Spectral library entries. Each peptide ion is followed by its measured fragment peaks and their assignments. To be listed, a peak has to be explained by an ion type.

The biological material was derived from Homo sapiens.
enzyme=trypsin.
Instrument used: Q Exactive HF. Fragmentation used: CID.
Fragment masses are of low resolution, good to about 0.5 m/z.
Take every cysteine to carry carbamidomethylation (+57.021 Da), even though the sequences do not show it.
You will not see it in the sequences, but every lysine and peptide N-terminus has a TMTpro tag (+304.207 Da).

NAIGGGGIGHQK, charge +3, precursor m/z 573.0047
451.31 = 100 = y1
634.02 = 81 = b11²⁺
562.24 = 49 = y2-NH3
358.82 = 49 = y3²⁺
1001.55 = 42 = b9
831.44 = 39 = b7
944.52 = 38 = b8
579.36 = 36 = y2
452.27 = 28 = y1 iso1
1002.55 = 23 = b9 iso1
Match confidence: 0.99